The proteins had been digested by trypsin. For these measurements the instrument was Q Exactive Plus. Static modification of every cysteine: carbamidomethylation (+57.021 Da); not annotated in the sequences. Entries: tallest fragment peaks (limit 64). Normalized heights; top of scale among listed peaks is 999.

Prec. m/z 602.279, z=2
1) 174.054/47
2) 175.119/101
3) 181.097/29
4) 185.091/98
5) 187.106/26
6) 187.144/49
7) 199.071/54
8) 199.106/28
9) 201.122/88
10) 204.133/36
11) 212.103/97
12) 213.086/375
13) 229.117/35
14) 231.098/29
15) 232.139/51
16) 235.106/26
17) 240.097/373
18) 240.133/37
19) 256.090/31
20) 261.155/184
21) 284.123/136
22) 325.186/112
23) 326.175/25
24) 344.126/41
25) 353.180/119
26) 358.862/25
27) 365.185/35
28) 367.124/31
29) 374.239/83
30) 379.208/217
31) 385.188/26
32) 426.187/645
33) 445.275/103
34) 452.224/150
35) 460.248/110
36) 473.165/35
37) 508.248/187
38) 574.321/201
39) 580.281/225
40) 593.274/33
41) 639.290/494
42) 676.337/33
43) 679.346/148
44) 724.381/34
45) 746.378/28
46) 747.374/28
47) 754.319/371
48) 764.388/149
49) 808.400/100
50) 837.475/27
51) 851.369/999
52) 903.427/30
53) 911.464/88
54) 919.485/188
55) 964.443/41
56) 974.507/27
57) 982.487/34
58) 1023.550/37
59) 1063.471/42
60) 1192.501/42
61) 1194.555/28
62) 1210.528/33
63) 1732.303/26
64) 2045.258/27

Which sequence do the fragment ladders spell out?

Precursor m/z 602.279 at 2+ works out to 1202.543 Da neutral mass.

y series, reading in from the C-terminus, initial value water plus a proton (19.018):
y1 175.119: +156.101 = R
y2 232.139: +57.020 = G
y3 379.208: +147.069 = F
y4 508.248: +129.040 = E
y5 639.290: +131.042 = M
y6 754.319: +115.029 = D
y7 851.369: +97.050 = P
y8 964.443: +113.074 = L/I
Between the last y ion and the whole peptide (MH+): 239.11 = an unread stretch

b ions in order from the N-terminus, measured from a proton (1.007):
b ion 240.097: +239.090 = an unread stretch
b ion 353.180: +113.083 = L/I

Together the steps give (239.090 Da)LPDMEFGR, with each open stretch written as its mass. Mass does not tell L from I, so L stands for either.

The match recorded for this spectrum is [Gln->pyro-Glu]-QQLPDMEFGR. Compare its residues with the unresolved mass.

Gap 239.090 -> [Gln->pyro-Glu]-QQ (239.091)
Peptide mass: 1202.539 Da (calculated).

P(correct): 99%
Ion assignments: 175.119: y1, 185.091: int PD-CO, 212.103: a2, 213.086: int PD, 232.139: y2, 240.097: b2, 325.186: a3, 344.126: int PDM, 353.180: b3, 379.208: y3, 426.187: y7²⁺, 473.165: int PDME, 508.248: y4, 593.274: parent-H2O²⁺, 639.290: y5, 754.319: y6, 851.369: y7, 964.443: y8